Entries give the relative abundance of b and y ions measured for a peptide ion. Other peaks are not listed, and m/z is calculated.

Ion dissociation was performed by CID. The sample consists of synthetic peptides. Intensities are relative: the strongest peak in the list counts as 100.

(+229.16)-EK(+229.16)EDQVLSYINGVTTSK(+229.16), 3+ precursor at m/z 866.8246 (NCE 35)
* mz = 359.213 | h = 7 | id = b_1
* mz = 376.276 | h = 21 | id = y_1
* mz = 423.260 | h = 5 | id = b_3 2+
* mz = 463.308 | h = 25 | id = y_2
* mz = 480.774 | h = 50 | id = b_4 2+
* mz = 524.814 | h = 2 | id = y_8 2+
* mz = 544.803 | h = 15 | id = b_5 2+
* mz = 564.355 | h = 24 | id = y_3
* mz = 594.337 | h = 20 | id = b_6 2+
* mz = 606.345 | h = 10 | id = y_9 2+
* mz = 649.861 | h = 4 | id = y_10 2+
* mz = 650.879 | h = 32 | id = b_7 2+
* mz = 665.403 | h = 88 | id = y_4
* mz = 694.395 | h = 52 | id = b_8 2+
* mz = 706.403 | h = 3 | id = y_11 2+
* mz = 716.471 | h = 9 | id = b_2
* mz = 755.938 | h = 2 | id = y_12 2+
* mz = 764.472 | h = 21 | id = y_5
* mz = 775.927 | h = 65 | id = b_9 2+
* mz = 819.967 | h = 9 | id = y_13 2+
* mz = 821.493 | h = 57 | id = y_6
* mz = 832.469 | h = 94 | id = b_10 2+
* mz = 845.513 | h = 100 | id = b_3
* mz = 877.480 | h = 3 | id = y_14 2+
* mz = 889.490 | h = 64 | id = b_11 2+
* mz = 918.001 | h = 78 | id = b_12 2+
* mz = 935.536 | h = 61 | id = y_7
* mz = 942.002 | h = 5 | id = y_15 2+
* mz = 960.540 | h = 12 | id = b_4
* mz = 967.535 | h = 79 | id = b_13 2+
* mz = 1018.059 | h = 15 | id = b_14 2+
* mz = 1048.620 | h = 23 | id = y_8
* mz = 1068.583 | h = 8 | id = b_15 2+
* mz = 1088.599 | h = 6 | id = b_5
* mz = 1112.099 | h = 8 | id = b_16 2+
* mz = 1120.631 | h = 3 | id = y_16 2+
* mz = 1187.667 | h = 8 | id = b_6
* mz = 1211.683 | h = 11 | id = y_9
* mz = 1298.715 | h = 8 | id = y_10
* mz = 1300.751 | h = 10 | id = b_7
* mz = 1387.783 | h = 3 | id = b_8
* mz = 1411.799 | h = 3 | id = y_11
* mz = 1550.847 | h = 2 | id = b_9
* mz = 1638.926 | h = 5 | id = y_13
* mz = 1663.931 | h = 1 | id = b_10

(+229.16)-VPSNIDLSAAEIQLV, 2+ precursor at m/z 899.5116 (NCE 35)
* mz = 329.239 | h = 67 | id = b_1
* mz = 359.229 | h = 33 | id = y_3
* mz = 472.313 | h = 17 | id = y_4
* mz = 513.323 | h = 83 | id = b_3
* mz = 601.356 | h = 17 | id = y_5
* mz = 672.393 | h = 17 | id = y_6
* mz = 740.450 | h = 50 | id = b_5
* mz = 743.430 | h = 17 | id = y_7
* mz = 830.462 | h = 33 | id = y_8
* mz = 855.477 | h = 33 | id = b_6
* mz = 968.561 | h = 100 | id = b_7
* mz = 1055.593 | h = 50 | id = b_8
* mz = 1126.631 | h = 67 | id = b_9
* mz = 1197.668 | h = 67 | id = b_10
* mz = 1326.710 | h = 67 | id = b_11
* mz = 1439.794 | h = 83 | id = b_12
* mz = 1469.785 | h = 83 | id = y_14

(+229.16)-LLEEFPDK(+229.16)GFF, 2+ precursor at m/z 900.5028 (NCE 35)
* mz = 313.155 | h = 1 | id = y_2
* mz = 343.254 | h = 28 | id = b_1
* mz = 456.338 | h = 22 | id = b_2
* mz = 585.381 | h = 36 | id = b_3
* mz = 714.424 | h = 56 | id = b_4
* mz = 715.918 | h = 51 | id = b_8 2+
* mz = 727.434 | h = 100 | id = y_4
* mz = 729.379 | h = 27 | id = y_10 2+
* mz = 744.429 | h = 26 | id = b_9 2+
* mz = 842.461 | h = 5 | id = y_5
* mz = 861.492 | h = 40 | id = b_5
* mz = 939.514 | h = 49 | id = y_6
* mz = 958.545 | h = 2 | id = b_6
* mz = 1073.572 | h = 57 | id = b_7
* mz = 1086.582 | h = 22 | id = y_7
* mz = 1215.625 | h = 12 | id = y_8
* mz = 1344.667 | h = 7 | id = y_9
* mz = 1457.751 | h = 6 | id = y_10

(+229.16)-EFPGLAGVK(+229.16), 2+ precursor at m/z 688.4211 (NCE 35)
* mz = 302.205 | h = 2 | id = y_4 2+
* mz = 358.747 | h = 3 | id = y_5 2+
* mz = 359.213 | h = 46 | id = b_1
* mz = 376.276 | h = 22 | id = y_1
* mz = 387.258 | h = 7 | id = y_6 2+
* mz = 435.784 | h = 4 | id = y_7 2+
* mz = 475.344 | h = 6 | id = y_2
* mz = 506.281 | h = 59 | id = b_2
* mz = 509.318 | h = 8 | id = y_8 2+
* mz = 532.366 | h = 27 | id = y_3
* mz = 603.334 | h = 30 | id = b_3
* mz = 660.355 | h = 13 | id = b_4
* mz = 716.487 | h = 7 | id = y_5
* mz = 773.440 | h = 27 | id = b_5
* mz = 844.477 | h = 13 | id = b_6
* mz = 870.561 | h = 100 | id = y_7
* mz = 901.498 | h = 9 | id = b_7
* mz = 1000.567 | h = 15 | id = b_8
* mz = 1017.629 | h = 28 | id = y_8

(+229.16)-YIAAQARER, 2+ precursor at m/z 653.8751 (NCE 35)
* mz = 304.162 | h = 6 | id = y_2
* mz = 393.234 | h = 28 | id = b_1
* mz = 457.762 | h = 4 | id = y_8 2+
* mz = 460.263 | h = 6 | id = y_3
* mz = 502.298 | h = 11 | id = b_7 2+
* mz = 506.318 | h = 28 | id = b_2
* mz = 531.300 | h = 11 | id = y_4
* mz = 566.819 | h = 100 | id = b_8 2+
* mz = 577.355 | h = 24 | id = b_3
* mz = 648.392 | h = 4 | id = b_4
* mz = 730.395 | h = 6 | id = y_6
* mz = 776.450 | h = 13 | id = b_5
* mz = 801.433 | h = 15 | id = y_7
* mz = 847.488 | h = 9 | id = b_6
* mz = 914.517 | h = 9 | id = y_8
* mz = 1003.589 | h = 11 | id = b_7
* mz = 1132.631 | h = 44 | id = b_8